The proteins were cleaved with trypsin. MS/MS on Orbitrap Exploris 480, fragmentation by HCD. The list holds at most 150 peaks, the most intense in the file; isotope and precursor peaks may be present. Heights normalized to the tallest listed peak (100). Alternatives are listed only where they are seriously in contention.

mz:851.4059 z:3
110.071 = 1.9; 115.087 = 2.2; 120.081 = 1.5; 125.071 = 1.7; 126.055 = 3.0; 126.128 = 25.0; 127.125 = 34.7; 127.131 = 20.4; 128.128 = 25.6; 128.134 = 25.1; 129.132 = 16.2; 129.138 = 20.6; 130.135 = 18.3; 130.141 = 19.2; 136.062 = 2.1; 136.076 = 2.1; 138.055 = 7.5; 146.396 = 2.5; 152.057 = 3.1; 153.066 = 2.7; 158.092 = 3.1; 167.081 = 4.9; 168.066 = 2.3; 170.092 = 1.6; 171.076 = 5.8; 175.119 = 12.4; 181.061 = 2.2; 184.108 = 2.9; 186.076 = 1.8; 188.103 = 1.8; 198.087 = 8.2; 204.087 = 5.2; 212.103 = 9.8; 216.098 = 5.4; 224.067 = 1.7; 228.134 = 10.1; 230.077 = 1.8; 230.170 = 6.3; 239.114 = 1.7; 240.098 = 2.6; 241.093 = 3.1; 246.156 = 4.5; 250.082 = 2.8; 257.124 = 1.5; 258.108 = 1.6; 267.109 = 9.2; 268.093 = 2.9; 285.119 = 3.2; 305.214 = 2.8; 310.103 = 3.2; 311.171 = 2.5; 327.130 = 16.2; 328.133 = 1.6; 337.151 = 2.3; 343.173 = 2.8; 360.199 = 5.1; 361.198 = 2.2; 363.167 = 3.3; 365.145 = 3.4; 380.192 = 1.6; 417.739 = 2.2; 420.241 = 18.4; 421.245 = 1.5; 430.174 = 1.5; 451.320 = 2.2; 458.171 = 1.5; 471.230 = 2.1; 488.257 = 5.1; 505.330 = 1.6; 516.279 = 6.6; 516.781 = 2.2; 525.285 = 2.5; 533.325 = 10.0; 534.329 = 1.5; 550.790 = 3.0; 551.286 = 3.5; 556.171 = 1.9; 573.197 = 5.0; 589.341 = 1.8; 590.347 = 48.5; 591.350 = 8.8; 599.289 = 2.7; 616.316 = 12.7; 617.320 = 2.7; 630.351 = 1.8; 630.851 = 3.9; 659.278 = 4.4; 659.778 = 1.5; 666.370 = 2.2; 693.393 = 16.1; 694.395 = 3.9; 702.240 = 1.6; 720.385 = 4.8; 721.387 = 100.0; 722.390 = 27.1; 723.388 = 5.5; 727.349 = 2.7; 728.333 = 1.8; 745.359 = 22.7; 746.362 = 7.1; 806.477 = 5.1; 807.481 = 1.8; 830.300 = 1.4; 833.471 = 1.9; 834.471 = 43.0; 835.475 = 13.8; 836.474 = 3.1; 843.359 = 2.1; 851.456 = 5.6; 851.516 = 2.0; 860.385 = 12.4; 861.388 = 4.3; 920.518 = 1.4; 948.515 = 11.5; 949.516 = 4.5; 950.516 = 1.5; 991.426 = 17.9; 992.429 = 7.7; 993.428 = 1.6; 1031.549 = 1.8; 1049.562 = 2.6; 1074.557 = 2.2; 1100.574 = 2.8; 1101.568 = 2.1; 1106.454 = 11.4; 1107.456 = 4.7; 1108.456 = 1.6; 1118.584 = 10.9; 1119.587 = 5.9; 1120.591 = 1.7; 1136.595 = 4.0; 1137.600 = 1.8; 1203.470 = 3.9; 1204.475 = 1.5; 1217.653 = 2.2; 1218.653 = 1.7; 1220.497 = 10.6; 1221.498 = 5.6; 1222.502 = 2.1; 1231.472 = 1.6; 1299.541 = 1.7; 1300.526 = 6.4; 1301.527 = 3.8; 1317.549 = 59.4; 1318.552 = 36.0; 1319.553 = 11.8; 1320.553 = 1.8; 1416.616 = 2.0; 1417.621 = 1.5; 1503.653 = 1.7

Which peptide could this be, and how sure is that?
[TMTpro]-DIGMLNTSVPNDMDEQQNAR
ID confidence: very strong

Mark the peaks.
175.119 -> y1, 246.156 -> y2, 360.199 -> y3, 488.257 -> y4, 616.316 -> y5, 745.359 -> y6, 860.385 -> y7, 991.426 -> y8, 1106.454 -> y9, 1220.497 -> y10, 1317.549 -> y11, 659.278 -> y11 2+, 1416.616 -> y12, 1503.653 -> y13, 420.241 -> b1, 533.325 -> b2, 590.347 -> b3, 721.387 -> b4, 834.471 -> b5, 948.515 -> b6, 1049.562 -> b7, 1136.595 -> b8, 158.092 -> y1-NH3, 343.173 -> y3-NH3, 471.230 -> y4-NH3, 599.289 -> y5-NH3, 727.349 -> y6-H2O, 728.333 -> y6-NH3, 843.359 -> y7-NH3, 1203.470 -> y10-NH3, 1299.541 -> y11-H2O, 1300.526 -> y11-NH3, 1031.549 -> b7-H2O, 1118.584 -> b8-H2O, 1217.653 -> b9-H2O, 505.330 -> a2, 693.393 -> a4, 806.477 -> a5, 920.518 -> a6, 184.108 -> internal PN-CO, 188.103 -> internal NT-CO, 198.087 -> internal NT-H2O, 212.103 -> internal PN, 216.098 -> internal NT, 228.134 -> internal LN, 230.077 -> internal ND, 240.098 -> internal EQ-H2O, 257.124 -> internal QQ, 258.108 -> internal EQ, 311.171 -> internal VPN, 327.130 -> internal PND, 458.171 -> internal PNDM, 573.197 -> internal PNDMD, 702.240 -> internal PNDMDE, 305.214 -> whole tag, 126.128 -> tag reporter, 127.125 -> tag reporter, 127.131 -> tag reporter, 128.128 -> tag reporter, 128.134 -> tag reporter, 129.132 -> tag reporter, 129.138 -> tag reporter, 130.135 -> tag reporter, 130.141 -> tag reporter, 328.133 -> internal PND M+1, 421.245 -> b1 M+1, 534.329 -> b2 M+1, 591.350 -> b3 M+1, 617.320 -> y5 M+1, 659.778 -> y11 2+ M+1, 694.395 -> a4 M+1, 722.390 -> b4 M+1, 723.388 -> b4 M+2, 746.362 -> y6 M+1, 807.481 -> a5 M+1, 835.475 -> b5 M+1, 836.474 -> b5 M+2, 861.388 -> y7 M+1, 949.516 -> b6 M+1, 950.516 -> b6 M+2, 992.429 -> y8 M+1, 993.428 -> y8 M+2, 1107.456 -> y9 M+1, 1108.456 -> y9 M+2, 1119.587 -> b8-H2O M+1, 1120.591 -> b8-H2O M+2, 1137.600 -> b8 M+1, 1204.475 -> y10-NH3 M+1, 1218.653 -> b9-H2O M+1, 1221.498 -> y10 M+1, 1222.502 -> y10 M+2, 1301.527 -> y11-NH3 M+1, 1318.552 -> y11 M+1, 1319.553 -> y11 M+2, 1320.553 -> y11 M+3, 1417.621 -> y12 M+1